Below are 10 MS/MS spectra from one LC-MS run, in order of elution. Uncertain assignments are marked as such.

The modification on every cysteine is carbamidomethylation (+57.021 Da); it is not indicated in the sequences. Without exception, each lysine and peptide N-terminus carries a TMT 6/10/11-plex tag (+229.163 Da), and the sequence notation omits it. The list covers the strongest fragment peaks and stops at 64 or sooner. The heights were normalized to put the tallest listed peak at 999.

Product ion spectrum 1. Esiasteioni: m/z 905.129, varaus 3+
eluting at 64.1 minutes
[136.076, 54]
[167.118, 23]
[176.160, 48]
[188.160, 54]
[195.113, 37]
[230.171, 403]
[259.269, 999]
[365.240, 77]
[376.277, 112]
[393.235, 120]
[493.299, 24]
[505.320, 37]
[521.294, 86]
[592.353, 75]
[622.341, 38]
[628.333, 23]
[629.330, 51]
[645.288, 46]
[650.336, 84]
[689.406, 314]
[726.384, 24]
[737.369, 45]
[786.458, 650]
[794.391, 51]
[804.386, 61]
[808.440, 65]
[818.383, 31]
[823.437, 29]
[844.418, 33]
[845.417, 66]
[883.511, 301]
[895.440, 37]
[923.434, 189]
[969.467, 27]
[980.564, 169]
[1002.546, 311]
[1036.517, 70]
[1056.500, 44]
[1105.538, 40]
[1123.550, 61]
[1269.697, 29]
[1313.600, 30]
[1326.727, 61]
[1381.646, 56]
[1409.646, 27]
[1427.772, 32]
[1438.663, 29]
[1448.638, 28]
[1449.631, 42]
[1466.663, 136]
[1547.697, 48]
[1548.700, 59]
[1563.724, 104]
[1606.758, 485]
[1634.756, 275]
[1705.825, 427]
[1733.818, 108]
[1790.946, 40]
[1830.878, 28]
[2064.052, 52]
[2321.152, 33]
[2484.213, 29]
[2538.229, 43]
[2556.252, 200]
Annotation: nothing assigned
ID: not identified

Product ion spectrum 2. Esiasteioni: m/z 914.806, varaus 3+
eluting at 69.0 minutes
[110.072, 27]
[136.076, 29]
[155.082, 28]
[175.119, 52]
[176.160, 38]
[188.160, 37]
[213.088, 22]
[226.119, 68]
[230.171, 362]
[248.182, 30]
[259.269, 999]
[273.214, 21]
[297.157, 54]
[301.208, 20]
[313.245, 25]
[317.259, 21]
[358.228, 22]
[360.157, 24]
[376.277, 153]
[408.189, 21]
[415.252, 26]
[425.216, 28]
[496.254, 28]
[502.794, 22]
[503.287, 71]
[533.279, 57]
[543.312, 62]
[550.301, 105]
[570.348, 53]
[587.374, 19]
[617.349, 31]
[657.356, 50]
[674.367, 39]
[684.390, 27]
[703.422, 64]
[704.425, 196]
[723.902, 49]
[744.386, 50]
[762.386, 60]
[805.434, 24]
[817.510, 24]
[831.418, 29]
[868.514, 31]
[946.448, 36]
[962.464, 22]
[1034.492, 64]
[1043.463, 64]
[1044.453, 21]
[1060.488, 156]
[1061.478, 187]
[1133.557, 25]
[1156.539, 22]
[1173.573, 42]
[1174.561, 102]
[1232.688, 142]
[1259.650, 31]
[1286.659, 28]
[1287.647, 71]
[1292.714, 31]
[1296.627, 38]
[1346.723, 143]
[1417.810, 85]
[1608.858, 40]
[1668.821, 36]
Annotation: y1 = 175.119 | y4 = 550.301 | y6 = 762.386 | y9 = 1034.492 | y10 = 1133.557 | y11 = 1296.627 | b3 = 533.279 | b5 2+ = 502.794 | b7 = 1232.688 | b8 2+ = 674.367 | b9 2+ = 723.902 | b10 2+ = 805.434 | imm Y = 136.076 | tag ion = 230.171
ID: STDKNIDN(deam)VYVSANPDFVER
Probability correct: 0.55
Other contenders: STDKN(deam)IDNVYVSANPDFVER (0.40)
Too few site-determining ions to place the modification firmly.
Source protein: Probable spore germination lipoprotein YhcN (yhcN, P54598)
Residues: 137-156
Protein's organism: Bacillus subtilis

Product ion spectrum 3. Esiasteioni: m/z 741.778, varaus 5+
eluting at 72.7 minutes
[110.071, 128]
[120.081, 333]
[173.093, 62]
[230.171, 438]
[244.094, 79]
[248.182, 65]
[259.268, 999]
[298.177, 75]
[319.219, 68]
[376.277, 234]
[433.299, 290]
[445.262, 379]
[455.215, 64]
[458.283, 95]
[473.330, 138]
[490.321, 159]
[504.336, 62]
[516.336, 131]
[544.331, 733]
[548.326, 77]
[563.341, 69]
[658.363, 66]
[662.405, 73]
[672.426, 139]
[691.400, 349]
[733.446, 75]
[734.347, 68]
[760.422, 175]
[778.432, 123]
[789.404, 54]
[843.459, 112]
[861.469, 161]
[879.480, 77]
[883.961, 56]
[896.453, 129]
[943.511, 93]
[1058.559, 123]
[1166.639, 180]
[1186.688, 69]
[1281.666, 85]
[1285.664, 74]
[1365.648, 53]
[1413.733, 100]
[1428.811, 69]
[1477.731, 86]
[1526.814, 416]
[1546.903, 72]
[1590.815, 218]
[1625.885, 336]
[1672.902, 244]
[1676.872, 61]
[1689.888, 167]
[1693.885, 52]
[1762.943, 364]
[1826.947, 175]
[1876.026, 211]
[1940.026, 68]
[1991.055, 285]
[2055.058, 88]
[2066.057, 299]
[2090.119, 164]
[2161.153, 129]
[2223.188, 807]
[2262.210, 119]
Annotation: y1 = 376.277 | y2 = 490.321 | y11 = 1477.731 | y12 = 1590.815 | y13 = 1689.888 | y14 = 1826.947 | y15 = 1940.026 | y16 = 2055.058 | b2 = 445.262 | b3 = 544.331 | b4 = 691.400 | b5 = 778.432 | b6 = 879.480 | y7-CH4SO = 943.511 | y11-CH4SO = 1413.733 | y12-CH4SO = 1526.814 | y13-CH4SO = 1625.885 | y14-CH4SO = 1762.943 | y15-CH4SO = 1876.026 | y16-CH4SO = 1991.055 | y17-CH4SO = 2090.119 | y18-CH4SO = 2161.153 | y19-CH4SO = 2262.210 | b5-H2O = 760.422 | b6-H2O = 861.469 | a3 = 516.336 | imm H = 110.071 | imm F = 120.081 | tag ion = 230.171
ID: SQVFSTAADN(deam)QTAVDIHVLQGERPM(ox)SADNK
Probability correct: 0.55
Other contenders: SQVFSTAADNQTAVDIHVLQGERPM(ox)SADNK as its M+1 isotope (0.20); SQVFSTAADNQ(deam)TAVDIHVLQGERPM(ox)SADNK (0.15)
The 1 Da shift has two readings: isotope or deamidation.
Source protein: Chaperone protein DnaK (dnaK, P17820)
Residues: 393-422
Protein's organism: Bacillus subtilis

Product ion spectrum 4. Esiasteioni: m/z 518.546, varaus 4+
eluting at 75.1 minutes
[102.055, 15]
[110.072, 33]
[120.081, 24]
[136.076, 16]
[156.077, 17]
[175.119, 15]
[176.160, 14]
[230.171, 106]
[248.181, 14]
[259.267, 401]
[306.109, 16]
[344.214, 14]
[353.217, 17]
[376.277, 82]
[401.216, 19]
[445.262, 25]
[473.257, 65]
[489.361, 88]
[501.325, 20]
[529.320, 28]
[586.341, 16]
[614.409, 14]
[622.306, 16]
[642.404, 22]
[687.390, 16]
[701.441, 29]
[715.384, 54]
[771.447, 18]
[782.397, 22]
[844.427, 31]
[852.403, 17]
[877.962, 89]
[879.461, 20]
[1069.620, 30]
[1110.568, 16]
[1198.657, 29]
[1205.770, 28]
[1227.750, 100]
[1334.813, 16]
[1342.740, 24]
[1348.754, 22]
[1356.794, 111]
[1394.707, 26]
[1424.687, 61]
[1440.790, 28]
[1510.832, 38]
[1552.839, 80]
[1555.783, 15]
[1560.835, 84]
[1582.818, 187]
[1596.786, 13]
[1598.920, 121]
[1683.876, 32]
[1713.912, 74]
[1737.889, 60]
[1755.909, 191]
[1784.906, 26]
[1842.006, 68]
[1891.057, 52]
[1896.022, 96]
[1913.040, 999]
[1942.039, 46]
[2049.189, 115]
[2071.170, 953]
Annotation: y1 = 376.277 | y2 = 489.361 | y6 = 1227.750 | y7 = 1356.794 | y9 = 1598.920 | b2 = 344.214 | b3 = 473.257 | b4 = 586.341 | b5 = 715.384 | b6 = 844.427 | b8 = 1348.754 | b10 = 1582.818 | a3 = 445.262 | a5 = 687.390 | prec = 2071.170 | imm E = 102.055 | imm F = 120.081 | tag ion = 230.171
ID: GGELEEFKPDIK and a sodium ion in place of a proton (+21.982 Da), position not fixed by the fragments
Probability correct: 0.90
Other contenders: -
Source protein: NADH dehydrogenase-like protein YumB (yumB, O05267)
Residues: 340-351
Protein's organism: Bacillus subtilis

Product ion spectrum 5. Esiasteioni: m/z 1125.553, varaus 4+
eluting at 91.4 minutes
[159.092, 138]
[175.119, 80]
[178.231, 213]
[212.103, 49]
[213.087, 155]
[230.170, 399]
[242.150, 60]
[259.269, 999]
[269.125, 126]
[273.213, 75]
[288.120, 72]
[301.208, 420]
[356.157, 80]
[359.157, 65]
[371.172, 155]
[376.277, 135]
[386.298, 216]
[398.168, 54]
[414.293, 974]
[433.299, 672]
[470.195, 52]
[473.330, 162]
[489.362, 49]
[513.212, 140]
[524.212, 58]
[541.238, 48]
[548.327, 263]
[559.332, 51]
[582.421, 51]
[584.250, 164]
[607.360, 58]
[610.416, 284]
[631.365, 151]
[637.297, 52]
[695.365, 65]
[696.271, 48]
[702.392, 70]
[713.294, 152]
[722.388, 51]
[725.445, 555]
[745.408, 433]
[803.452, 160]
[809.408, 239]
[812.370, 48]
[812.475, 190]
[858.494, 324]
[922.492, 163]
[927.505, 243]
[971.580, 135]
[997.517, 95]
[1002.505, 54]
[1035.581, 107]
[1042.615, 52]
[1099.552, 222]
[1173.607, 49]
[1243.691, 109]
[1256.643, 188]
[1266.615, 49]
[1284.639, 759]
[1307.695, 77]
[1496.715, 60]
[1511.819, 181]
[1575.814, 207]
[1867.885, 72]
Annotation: y1 = 376.277 | y2 = 433.299 | y3 = 548.327 | y4 = 695.365 | y5 = 809.408 | y6 = 922.492 | y7 = 1035.581 | y11 = 1307.695 | y14 = 1575.814 | b1 = 301.208 | b2 = 414.293 | b4 = 610.416 | b5 = 725.445 | b6 = 812.475 | b7 = 927.505 | b9 = 1099.552 | b11 = 1284.639 | b13 = 1496.715 | b16 = 1867.885 | y4-CH4SO = 631.365 | y5-CH4SO = 745.408 | y6-CH4SO = 858.494 | y7-CH4SO = 971.580 | y8-CH4SO = 1042.615 | y11-CH4SO = 1243.691 | y14-CH4SO = 1511.819 | b11-H2O = 1266.615 | a1 = 273.213 | a2 = 386.298 | a4 = 582.421 | a11 = 1256.643 | internal-NP = 212.103 | internal-PD = 213.087 | internal-LQ = 242.150 | internal-NPG = 269.125 | internal-TDA = 288.120 | internal-PGNS = 356.157 | internal-TDAA = 359.157 | internal-DGQP = 398.168 | internal-PDWN = 513.212 | internal-PDWNA = 584.250 | internal-PDWNAE = 713.294 | imm W = 159.092 | tag ion = 230.170
ID: AIPVDSN(deam)GDGQPDWNAEVLQTDAAINPGNSGGALLNM(ox)DGK as its M+2 isotope
Probability correct: 0.90
Other contenders: -
Monoisotopic mass: 4496.1807 Da
Backbone bonds with an ion: 19 of 39
Source protein: Uncharacterized serine protease YyxA (yyxA, P39668)
Residues: 214-253
Protein's organism: Bacillus subtilis

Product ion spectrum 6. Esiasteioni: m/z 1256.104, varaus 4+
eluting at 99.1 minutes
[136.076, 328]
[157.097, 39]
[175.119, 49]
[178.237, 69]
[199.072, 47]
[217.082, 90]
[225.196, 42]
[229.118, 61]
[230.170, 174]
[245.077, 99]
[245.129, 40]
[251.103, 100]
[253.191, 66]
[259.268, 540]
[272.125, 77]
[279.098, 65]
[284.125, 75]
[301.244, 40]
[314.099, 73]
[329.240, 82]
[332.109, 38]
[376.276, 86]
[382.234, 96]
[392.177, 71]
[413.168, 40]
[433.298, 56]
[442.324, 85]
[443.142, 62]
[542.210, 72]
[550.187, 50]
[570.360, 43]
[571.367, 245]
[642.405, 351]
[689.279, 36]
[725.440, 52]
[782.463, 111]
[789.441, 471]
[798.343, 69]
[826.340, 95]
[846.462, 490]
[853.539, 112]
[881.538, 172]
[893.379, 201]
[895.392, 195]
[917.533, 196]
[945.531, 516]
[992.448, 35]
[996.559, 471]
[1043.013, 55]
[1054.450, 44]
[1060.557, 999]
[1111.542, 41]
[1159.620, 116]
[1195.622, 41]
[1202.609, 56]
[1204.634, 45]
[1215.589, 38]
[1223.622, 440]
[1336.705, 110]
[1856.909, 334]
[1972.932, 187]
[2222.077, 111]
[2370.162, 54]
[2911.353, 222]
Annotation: y1 = 175.119 | y6 = 798.343 | y7 = 895.392 | y17 = 2370.162 | b1 = 329.240 | b2 = 442.324 | b3 = 571.367 | b4 = 642.405 | b5 = 789.441 | b6 = 846.462 | b7 = 945.531 | b8 = 1060.557 | b9 = 1223.622 | b10 = 1336.705 | b5-CH4SO = 725.440 | b6-CH4SO = 782.463 | b7-CH4SO = 881.538 | b8-CH4SO = 996.559 | b9-CH4SO = 1159.620 | a1 = 301.244 | a7 = 917.533 | a9 = 1195.622 | internal-GV = 157.097 | internal-ES-H2O = 199.072 | internal-ES = 217.082 | internal-ID = 229.118 | internal-DE = 245.077 | internal-PF = 245.129 | internal-DY-CO = 251.103 | internal-GVD = 272.125 | internal-DY = 279.098 | internal-PAD = 284.125 | internal-DES-H2O = 314.099 | internal-DES = 332.109 | internal-PADE = 413.168 | internal-PADEE = 542.210 | internal-PADEEF = 689.279 | imm Y = 136.076 | tag ion = 230.170
ID: VLEAM(ox)GVDYIDESEVLTPADEEFHLNKNEYTVPFVCGCR as its M+1 isotope
Probability correct: 0.85
Other contenders: none of these (0.15)
Monoisotopic mass: 5019.4022 Da
Backbone bonds with an ion: 14 of 38
Source protein: Pyridoxal 5'-phosphate synthase subunit PdxS (pdxS, P37527)
Residues: 92-130
Protein's organism: Bacillus subtilis

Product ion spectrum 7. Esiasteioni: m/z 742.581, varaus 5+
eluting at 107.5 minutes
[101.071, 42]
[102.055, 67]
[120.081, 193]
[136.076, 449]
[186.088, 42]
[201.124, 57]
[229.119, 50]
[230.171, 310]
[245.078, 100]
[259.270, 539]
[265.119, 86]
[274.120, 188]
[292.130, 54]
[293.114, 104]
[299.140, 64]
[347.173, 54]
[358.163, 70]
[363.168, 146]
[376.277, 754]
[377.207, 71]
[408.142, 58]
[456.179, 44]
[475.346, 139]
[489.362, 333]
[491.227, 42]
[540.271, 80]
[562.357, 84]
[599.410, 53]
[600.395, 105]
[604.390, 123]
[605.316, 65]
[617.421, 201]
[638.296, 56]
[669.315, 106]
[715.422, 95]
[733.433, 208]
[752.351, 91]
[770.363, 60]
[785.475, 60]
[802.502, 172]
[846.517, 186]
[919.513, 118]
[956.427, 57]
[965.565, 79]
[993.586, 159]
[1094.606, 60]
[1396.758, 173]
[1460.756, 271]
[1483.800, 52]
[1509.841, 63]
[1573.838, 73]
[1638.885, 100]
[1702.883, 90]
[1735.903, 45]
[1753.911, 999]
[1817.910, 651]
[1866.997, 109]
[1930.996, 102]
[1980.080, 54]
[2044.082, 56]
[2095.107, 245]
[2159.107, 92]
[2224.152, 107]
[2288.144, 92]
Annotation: y1 = 376.277 | y2 = 489.362 | y3 = 617.421 | y5 = 802.502 | y6 = 965.565 | y7 = 1094.606 | b1 = 377.207 | b2 = 540.271 | b3 = 669.315 | b4 = 770.363 | b6 = 956.427 | b8 = 1460.756 | b9 = 1573.838 | b10 = 1702.883 | b11 = 1817.910 | b12 = 1930.996 | b13 = 2044.082 | b14 = 2159.107 | b15 = 2288.144 | y3-H2O = 599.410 | y3-NH3 = 600.395 | y5-NH3 = 785.475 | b3-CH4SO = 605.316 | b4-H2O = 752.351 | b8-CH4SO = 1396.758 | b9-CH4SO = 1509.841 | b10-CH4SO = 1638.885 | b11-CH4SO = 1753.911 | b12-CH4SO = 1866.997 | b13-CH4SO = 1980.080 | b14-CH4SO = 2095.107 | b15-CH4SO = 2224.152 | internal-GQ = 186.088 | internal-DI-CO = 201.124 | internal-DI = 229.119 | internal-ED = 245.078 | internal-YE-CO = 265.119 | internal-YE = 293.114 | internal-LED = 358.163 | internal-DEY = 408.142 | internal-EYY = 456.179 | internal-GFK = 562.357 | internal-KLED = 715.422 | imm Q = 101.071 | imm E = 102.055 | imm F = 120.081 | imm Y = 136.076 | tag ion = 230.171
ID: M(ox)YETEGFKLEDILDEYYEYGQQIK as its M+1 isotope
Probability correct: 0.99
Other contenders: -
Monoisotopic mass: 3706.8573 Da
Backbone bonds with an ion: 19 of 23
Source protein: Adenylosuccinate synthetase (purA, P29726)
Residues: 174-197
Protein's organism: Bacillus subtilis

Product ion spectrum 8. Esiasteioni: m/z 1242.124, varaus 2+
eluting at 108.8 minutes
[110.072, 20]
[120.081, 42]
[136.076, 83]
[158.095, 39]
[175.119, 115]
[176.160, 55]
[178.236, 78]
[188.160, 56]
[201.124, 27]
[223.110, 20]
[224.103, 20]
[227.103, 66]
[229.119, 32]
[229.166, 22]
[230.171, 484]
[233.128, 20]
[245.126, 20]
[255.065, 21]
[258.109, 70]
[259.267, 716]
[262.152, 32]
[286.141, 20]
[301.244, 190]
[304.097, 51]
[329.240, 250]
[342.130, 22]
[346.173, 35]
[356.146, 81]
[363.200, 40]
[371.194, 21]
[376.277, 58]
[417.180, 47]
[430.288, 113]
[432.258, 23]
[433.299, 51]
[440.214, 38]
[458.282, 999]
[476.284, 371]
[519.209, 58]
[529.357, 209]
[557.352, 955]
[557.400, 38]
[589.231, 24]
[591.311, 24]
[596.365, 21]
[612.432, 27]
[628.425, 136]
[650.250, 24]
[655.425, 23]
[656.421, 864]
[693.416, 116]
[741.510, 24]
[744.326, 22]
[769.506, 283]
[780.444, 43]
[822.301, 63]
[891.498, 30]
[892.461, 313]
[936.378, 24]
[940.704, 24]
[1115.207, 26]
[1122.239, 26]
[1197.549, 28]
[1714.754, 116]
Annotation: y1 = 175.119 | y2 = 262.152 | y3 = 363.200 | y4 = 476.284 | y5 = 591.311 | y8 = 892.461 | y13 2+ = 744.326 | b1 = 329.240 | b2 = 458.282 | b3 = 557.352 | b4 = 656.421 | b5 = 769.506 | y1-NH3 = 158.095 | y2-NH3 = 245.126 | y3-NH3 = 346.173 | a1 = 301.244 | a2 = 430.288 | a3 = 529.357 | a4 = 628.425 | a5 = 741.510 | internal-EV-CO = 201.124 | internal-PE = 227.103 | internal-EV = 229.119 | internal-GDI = 286.141 | internal-MGD = 304.097 | internal-PEE = 356.146 | internal-MGDI = 417.180 | internal-PEEY = 519.209 | internal-PEEYM = 650.250 | imm Y = 136.076 | tag ion = 230.171
ID: VEVVIPEEYMGDIMGDITSR as its M+1 isotope
Probability correct: 0.99
Other contenders: -
Monoisotopic mass: 2481.2334 Da
Backbone bonds with an ion: 12 of 19
Source protein: Elongation factor G (fusA, P80868)
Residues: 606-625
Protein's organism: Bacillus subtilis

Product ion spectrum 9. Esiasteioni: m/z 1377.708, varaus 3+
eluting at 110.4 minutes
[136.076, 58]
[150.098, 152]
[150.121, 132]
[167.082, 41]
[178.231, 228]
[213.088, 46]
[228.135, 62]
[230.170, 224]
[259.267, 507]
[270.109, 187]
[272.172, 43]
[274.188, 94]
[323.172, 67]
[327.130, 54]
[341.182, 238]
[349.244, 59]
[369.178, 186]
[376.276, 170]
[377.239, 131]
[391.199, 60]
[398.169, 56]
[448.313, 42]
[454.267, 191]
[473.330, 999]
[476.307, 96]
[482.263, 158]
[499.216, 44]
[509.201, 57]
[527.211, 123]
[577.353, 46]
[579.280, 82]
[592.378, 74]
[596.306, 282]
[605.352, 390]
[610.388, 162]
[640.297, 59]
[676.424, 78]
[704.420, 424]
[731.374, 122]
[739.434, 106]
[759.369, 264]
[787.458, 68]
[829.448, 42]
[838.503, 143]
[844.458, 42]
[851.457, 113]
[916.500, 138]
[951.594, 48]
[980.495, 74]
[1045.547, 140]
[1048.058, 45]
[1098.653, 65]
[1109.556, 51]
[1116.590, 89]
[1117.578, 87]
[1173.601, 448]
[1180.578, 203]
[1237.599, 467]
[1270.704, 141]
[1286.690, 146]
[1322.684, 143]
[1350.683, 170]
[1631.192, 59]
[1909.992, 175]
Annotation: y1 = 376.276 | y2 = 473.330 | y3 = 610.388 | y4 = 739.434 | y5 = 838.503 | y6 = 951.594 | y7 = 1098.653 | y9 = 1270.704 | y16 = 1909.992 | b1 = 377.239 | b2 = 476.307 | b3 = 605.352 | b4 = 704.420 | b5 = 851.457 | b6 = 980.495 | b8 = 1180.578 | b9 = 1237.599 | b10 = 1350.683 | y3-H2O = 592.378 | b5-CH4SO = 787.458 | b6-CH4SO = 916.500 | b7-CH4SO = 1045.547 | b9-CH4SO = 1173.601 | b10-CH4SO = 1286.690 | a1 = 349.244 | a2 = 448.313 | a3 = 577.353 | a4 = 676.424 | a10 = 1322.684 | internal-PN(deam) = 213.088 | internal-LN = 228.135 | internal-PN(deam)G = 270.109 | internal-PGDG = 327.130 | internal-PN(deam)GV = 369.178 | internal-LNY = 391.199 | internal-PGDGA = 398.169 | internal-PN(deam)GVL = 482.263 | internal-PGDGAE = 527.211 | internal-PN(deam)GVLN = 596.306 | imm Y = 136.076 | tag ion = 230.170
ID: FVEVM(ox)EEAGLPN(deam)GVLNYIPGDGAEIGDFLVEHPK
Probability correct: 0.65
Other contenders: FVEVM(ox)EEAGLPNGVLN(deam)YIPGDGAEIGDFLVEHPK (0.10); FVEVM(ox)EEAGLPNGVLNYIPGDGAEIGDFLVEHPK as its M+1 isotope (0.10)
The 1 Da shift has two readings: isotope or deamidation.
Source protein: 1-pyrroline-5-carboxylate dehydrogenase (rocA, P39634)
Residues: 217-250
Protein's organism: Bacillus subtilis

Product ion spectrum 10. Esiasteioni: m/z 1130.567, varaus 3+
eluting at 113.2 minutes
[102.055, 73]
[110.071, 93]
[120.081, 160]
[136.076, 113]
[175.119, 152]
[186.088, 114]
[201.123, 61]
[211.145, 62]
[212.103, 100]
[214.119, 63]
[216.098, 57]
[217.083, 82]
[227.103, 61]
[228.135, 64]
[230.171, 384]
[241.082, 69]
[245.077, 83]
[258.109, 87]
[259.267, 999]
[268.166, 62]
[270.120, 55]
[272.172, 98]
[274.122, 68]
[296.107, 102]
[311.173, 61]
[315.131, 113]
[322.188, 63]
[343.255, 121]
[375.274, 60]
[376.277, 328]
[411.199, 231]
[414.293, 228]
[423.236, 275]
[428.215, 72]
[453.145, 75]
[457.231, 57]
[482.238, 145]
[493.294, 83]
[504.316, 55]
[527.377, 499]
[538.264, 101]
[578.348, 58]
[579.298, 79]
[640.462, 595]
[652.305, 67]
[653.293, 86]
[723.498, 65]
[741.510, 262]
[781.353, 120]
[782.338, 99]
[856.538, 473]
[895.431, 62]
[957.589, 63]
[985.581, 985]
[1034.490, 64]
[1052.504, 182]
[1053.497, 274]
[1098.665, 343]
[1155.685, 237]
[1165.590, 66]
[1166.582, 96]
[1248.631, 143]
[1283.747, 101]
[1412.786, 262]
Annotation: y1 = 175.119 | y2 = 322.188 | y3 = 423.236 | y4 = 538.264 | y5 = 652.305 | y6 = 781.353 | y9 = 1052.504 | y10 = 1165.590 | b1 = 343.255 | b2 = 414.293 | b3 = 527.377 | b4 = 640.462 | b5 = 741.510 | b6 = 856.538 | b7 = 985.581 | b8 = 1098.665 | b9 = 1155.685 | b10 = 1283.747 | b11 = 1412.786 | y9-H2O = 1034.490 | y11-CH4SO = 1248.631 | b5-H2O = 723.498 | a7 = 957.589 | internal-GQ = 186.088 | internal-TN(deam) = 217.083 | internal-N(deam)E = 245.077 | internal-QE = 258.109 | internal-LC = 274.122 | internal-GQE = 315.131 | internal-ELGQ = 428.215 | internal-CYE = 453.145 | imm E = 102.055 | imm F = 120.081 | imm Y = 136.076 | tag ion = 230.171
ID: LALITN(deam)ELGQEVLCYEM(ox)LGTIENDTFR as its M+1 isotope
Probability correct: 0.90
Other contenders: -
Monoisotopic mass: 3387.6781 Da
Backbone bonds with an ion: 19 of 26
Source protein: Sporulation protein YpeB (ypeB, P38490)
Residues: 398-424
Protein's organism: Bacillus subtilis

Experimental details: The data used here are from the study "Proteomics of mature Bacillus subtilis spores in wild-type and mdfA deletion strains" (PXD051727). This sample is of Bacillus subtilis PY79 origin. Recorded for this sample: strain: PY79; material: mature spores; extract: high pH reversed-phase peptide fraction; fraction: 3. Protease for the digest: trypsin. Acquired on Orbitrap Fusion.